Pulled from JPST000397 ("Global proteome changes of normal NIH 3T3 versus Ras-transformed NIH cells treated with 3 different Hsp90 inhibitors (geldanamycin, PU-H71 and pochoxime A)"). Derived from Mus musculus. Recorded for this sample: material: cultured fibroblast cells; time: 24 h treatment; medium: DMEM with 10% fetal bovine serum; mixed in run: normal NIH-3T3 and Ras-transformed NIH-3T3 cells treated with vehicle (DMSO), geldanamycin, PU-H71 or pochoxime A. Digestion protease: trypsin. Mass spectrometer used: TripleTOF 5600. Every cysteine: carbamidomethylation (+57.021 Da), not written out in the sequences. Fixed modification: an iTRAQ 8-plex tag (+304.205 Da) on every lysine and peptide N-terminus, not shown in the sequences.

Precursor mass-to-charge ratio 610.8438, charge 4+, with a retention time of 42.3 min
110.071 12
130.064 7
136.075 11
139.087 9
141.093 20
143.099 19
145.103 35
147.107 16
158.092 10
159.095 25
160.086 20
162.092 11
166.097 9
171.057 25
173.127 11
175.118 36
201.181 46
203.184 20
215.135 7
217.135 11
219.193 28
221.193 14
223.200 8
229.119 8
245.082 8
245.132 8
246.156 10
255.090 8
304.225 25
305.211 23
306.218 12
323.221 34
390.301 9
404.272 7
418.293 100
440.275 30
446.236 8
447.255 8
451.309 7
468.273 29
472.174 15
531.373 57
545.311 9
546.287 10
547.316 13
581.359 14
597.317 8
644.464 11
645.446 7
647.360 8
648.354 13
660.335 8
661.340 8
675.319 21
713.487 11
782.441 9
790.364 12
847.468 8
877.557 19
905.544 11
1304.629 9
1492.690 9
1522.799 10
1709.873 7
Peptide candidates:
- LLLSTSLDAKDELEER	0.99
Elemental formula: C92[13C]14H182N26[15N]2O36
Calculated monoisotopic mass: 2439.3682 Da
Precursor error: -9.0 ppm
Intensity explained: 30%
Residues whose order the peaks leave open: T5-D8, A9-K10, L13-E15
Peak identities:
418.293  b1
531.373  b2
175.118  y1
305.211  intact tag
675.319  y5
790.364  y6
644.464  b3
713.487  b4-18
546.287  y4
158.092  y1-17
390.301  a1
647.360  y8^2+
1709.873  y12